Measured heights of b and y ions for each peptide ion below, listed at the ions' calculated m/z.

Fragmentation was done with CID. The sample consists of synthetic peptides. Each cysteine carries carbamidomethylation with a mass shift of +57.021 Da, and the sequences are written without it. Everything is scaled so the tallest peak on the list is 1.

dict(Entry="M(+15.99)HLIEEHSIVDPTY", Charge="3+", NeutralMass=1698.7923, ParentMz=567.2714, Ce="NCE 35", ms2=[(182.081, 0.07, "y1"), (199.596, 0.01, "b3²⁺"), (285.102, 0.01, "b2"), (380.182, 0.02, "y3"), (385.181, 0.03, "b6²⁺"), (398.186, 0.01, "b3"), (453.711, 0.03, "b7²⁺"), (495.209, 0.02, "y4"), (530.751, 0.02, "y9²⁺"), (553.769, 0.02, "b9²⁺"), (603.303, 0.06, "b10²⁺"), (640.312, 0.03, "b5"), (660.816, 0.18, "b11²⁺"), (709.343, 0.04, "b12²⁺"), (759.867, 1.00, "b13²⁺"), (769.355, 0.03, "b6")])

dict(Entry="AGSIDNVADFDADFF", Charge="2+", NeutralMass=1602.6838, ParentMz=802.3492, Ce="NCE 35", ms2=[(313.155, 0.16, "y2"), (428.182, 0.05, "y3"), (444.209, 0.05, "b5"), (499.219, 0.05, "y4"), (558.252, 0.07, "b6"), (614.246, 0.50, "y5"), (657.320, 0.34, "b7"), (728.357, 1.00, "b8"), (761.314, 0.39, "y6"), (843.384, 0.25, "b9"), (876.341, 0.30, "y7"), (947.378, 0.48, "y8"), (990.453, 0.41, "b10"), (1046.447, 0.07, "y9"), (1105.480, 0.16, "b11"), (1160.490, 0.02, "y10"), (1176.517, 0.16, "b12"), (1275.516, 0.05, "y11"), (1291.544, 0.68, "b13"), (1438.612, 0.11, "b14")])

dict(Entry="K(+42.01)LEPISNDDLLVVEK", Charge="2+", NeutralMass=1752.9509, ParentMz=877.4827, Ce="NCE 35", ms2=[(276.155, 0.02, "y2"), (284.197, 0.14, "b2"), (375.224, 0.09, "y3"), (413.239, 0.31, "b3"), (474.292, 0.06, "y4"), (587.376, 0.04, "y5"), (623.376, 0.06, "b5"), (640.840, 0.01, "b11²⁺"), (671.367, 0.07, "y12²⁺"), (700.460, 0.04, "y6"), (710.408, 0.02, "b6"), (735.888, 0.07, "y13²⁺"), (815.487, 0.03, "y7"), (824.451, 0.01, "b7"), (930.514, 0.05, "y8"), (939.478, 0.01, "b8"), (1044.557, 0.08, "y9"), (1054.505, 0.02, "b9"), (1131.589, 0.28, "y10"), (1167.589, 0.02, "b10"), (1244.673, 0.03, "y11"), (1280.673, 0.05, "b11"), (1341.726, 1.00, "y12"), (1379.742, 0.10, "b12"), (1470.769, 0.19, "y13"), (1478.810, 0.04, "b13"), (1607.853, 0.01, "b14")])

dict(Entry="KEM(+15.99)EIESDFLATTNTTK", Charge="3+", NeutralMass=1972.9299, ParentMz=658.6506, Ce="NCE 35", ms2=[(248.160, 0.03, "y2"), (258.145, 0.03, "b2"), (333.177, 0.03, "y6²⁺"), (349.208, 0.04, "y3"), (368.695, 0.03, "y7²⁺"), (388.678, 0.03, "b6²⁺"), (425.237, 0.06, "y8²⁺"), (463.251, 0.32, "y4"), (489.708, 0.17, "b8²⁺"), (498.772, 0.06, "y9²⁺"), (534.223, 0.07, "b4"), (563.242, 0.46, "b9²⁺"), (564.299, 0.46, "y5"), (599.801, 0.06, "y11²⁺"), (619.784, 0.74, "b10²⁺"), (647.307, 0.61, "b5"), (665.346, 0.44, "y6"), (705.826, 0.44, "b12²⁺"), (720.864, 0.06, "y13²⁺"), (736.384, 1.00, "y7"), (756.350, 0.08, "b13²⁺"), (776.349, 0.12, "b6"), (813.372, 0.07, "b14²⁺"), (849.468, 0.19, "y8"), (863.382, 0.07, "b7"), (914.419, 0.19, "b16²⁺"), (923.425, 0.03, "y16²⁺"), (978.408, 0.26, "b8"), (996.536, 0.03, "y9"), (1111.563, 0.06, "y10"), (1125.477, 0.38, "b9"), (1238.561, 0.07, "b10")])

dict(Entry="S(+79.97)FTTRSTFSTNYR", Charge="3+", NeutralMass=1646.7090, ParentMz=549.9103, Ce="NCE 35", ms2=[(394.190, 0.03, "y6²⁺"), (431.179, 0.02, "b7²⁺"), (444.714, 0.02, "y7²⁺"), (452.225, 0.02, "y3"), (488.230, 0.01, "y8²⁺"), (504.713, 0.09, "b8²⁺"), (517.169, 1.00, "b4"), (616.805, 0.02, "y10²⁺"), (640.305, 0.06, "y5"), (655.774, 0.02, "b11²⁺"), (667.328, 0.04, "y11²⁺"), (787.373, 0.03, "y6"), (861.350, 0.01, "b7")])

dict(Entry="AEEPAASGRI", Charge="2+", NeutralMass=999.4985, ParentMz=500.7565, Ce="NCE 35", ms2=[(201.087, 0.24, "b2"), (252.150, 0.01, "y5²⁺"), (288.203, 0.04, "y2"), (330.130, 0.29, "b3"), (336.195, 0.26, "y7²⁺"), (345.224, 0.13, "y3"), (400.717, 0.25, "y8²⁺"), (427.182, 0.03, "b4"), (432.257, 0.23, "y4"), (435.209, 0.14, "b9²⁺"), (465.238, 0.03, "y9²⁺"), (569.257, 0.11, "b6"), (574.331, 0.06, "y6"), (656.289, 0.12, "b7"), (671.383, 1.00, "y7"), (800.426, 0.16, "y8"), (869.411, 0.01, "b9")])

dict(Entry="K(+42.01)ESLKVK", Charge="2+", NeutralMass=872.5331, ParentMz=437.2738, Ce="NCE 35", ms2=[(147.113, 0.28, "y1"), (244.184, 0.02, "y4²⁺"), (246.181, 0.15, "y2"), (300.155, 0.32, "b2"), (314.687, 0.03, "b5²⁺"), (352.221, 0.03, "y6²⁺"), (364.221, 0.03, "b6²⁺"), (374.276, 0.11, "y3"), (387.187, 0.11, "b3"), (487.360, 0.10, "y4"), (500.271, 0.12, "b4"), (574.392, 1.00, "y5"), (628.366, 0.13, "b5"), (703.435, 0.14, "y6"), (727.435, 0.65, "b6")])

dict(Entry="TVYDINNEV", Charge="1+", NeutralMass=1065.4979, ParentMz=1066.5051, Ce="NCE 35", ms2=[(475.215, 0.14, "y4"), (479.214, 0.10, "b4"), (588.299, 0.05, "y5"), (592.298, 0.16, "b5"), (703.326, 0.13, "y6"), (706.341, 0.11, "b6"), (820.384, 0.18, "b7"), (866.389, 0.37, "y7"), (949.426, 1.00, "b8")])

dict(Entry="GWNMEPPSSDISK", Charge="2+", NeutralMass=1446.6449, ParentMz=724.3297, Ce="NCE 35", ms2=[(244.108, 0.02, "b2"), (358.151, 0.04, "b3"), (462.256, 0.01, "y4"), (489.191, 0.04, "b4"), (602.779, 0.08, "y11²⁺"), (618.234, 0.42, "b5"), (695.819, 0.03, "y12²⁺"), (715.287, 0.13, "b6"), (733.373, 0.02, "y7"), (812.340, 0.02, "b7"), (830.425, 1.00, "y8"), (959.468, 0.13, "y9"), (1090.509, 0.05, "y10"), (1204.551, 0.05, "y11"), (1214.515, 0.03, "b11"), (1301.547, 0.02, "b12")])

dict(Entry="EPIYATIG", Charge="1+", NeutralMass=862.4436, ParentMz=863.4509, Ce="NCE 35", ms2=[(503.250, 0.06, "b4"), (524.271, 0.08, "y5"), (574.287, 0.21, "b5"), (675.335, 0.33, "b6"), (788.419, 1.00, "b7")])

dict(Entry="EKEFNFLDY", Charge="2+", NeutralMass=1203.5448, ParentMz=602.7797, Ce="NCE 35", ms2=[(182.081, 0.11, "y1"), (297.108, 0.16, "y2"), (410.192, 0.04, "y3"), (454.729, 0.02, "b7²⁺"), (512.243, 1.00, "b8²⁺"), (534.256, 0.02, "b4"), (538.258, 0.04, "y8²⁺"), (557.261, 0.15, "y4"), (648.299, 0.04, "b5"), (671.304, 0.04, "y5"), (795.367, 0.03, "b6"), (818.372, 0.02, "y6"), (908.451, 0.09, "b7"), (947.415, 0.04, "y7"), (1023.478, 0.18, "b8")])

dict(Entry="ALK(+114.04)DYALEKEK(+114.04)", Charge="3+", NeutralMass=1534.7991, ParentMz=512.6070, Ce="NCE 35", ms2=[(185.128, 0.09, "b2"), (259.650, 0.01, "y3²⁺"), (261.156, 0.10, "y1"), (324.172, 0.04, "y4²⁺"), (353.182, 0.03, "b5²⁺"), (380.714, 0.40, "y5²⁺"), (388.701, 0.22, "b6²⁺"), (390.198, 0.07, "y2"), (416.232, 0.06, "y6²⁺"), (427.266, 0.10, "b3"), (445.243, 0.29, "b7²⁺"), (497.764, 0.20, "y7²⁺"), (518.293, 0.20, "y3"), (542.293, 0.06, "b4"), (555.277, 0.08, "y8²⁺"), (573.811, 0.05, "b9²⁺"), (638.333, 0.15, "b10²⁺"), (647.336, 1.00, "y4"), (676.346, 0.67, "y9²⁺"), (705.357, 0.14, "b5"), (732.888, 0.04, "y10²⁺"), (760.420, 0.39, "y5"), (776.394, 0.61, "b6"), (831.457, 0.03, "y6"), (889.478, 0.08, "b7"), (1018.520, 0.03, "b8")])

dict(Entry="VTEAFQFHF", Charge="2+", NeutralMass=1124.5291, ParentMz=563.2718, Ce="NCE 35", ms2=[(201.123, 0.22, "b2"), (289.640, 0.02, "y4²⁺"), (303.145, 0.13, "y2"), (330.166, 0.07, "b3"), (363.174, 0.02, "y5²⁺"), (401.203, 0.35, "b4"), (450.214, 0.34, "y3"), (463.214, 0.15, "y7²⁺"), (480.732, 0.09, "b8²⁺"), (513.738, 0.27, "y8²⁺"), (548.271, 0.30, "b5"), (578.272, 0.26, "y4"), (676.330, 0.11, "b6"), (725.341, 0.63, "y5"), (796.378, 0.50, "y6"), (823.398, 0.04, "b7"), (925.420, 1.00, "y7"), (960.457, 0.06, "b8"), (1026.468, 0.12, "y8")])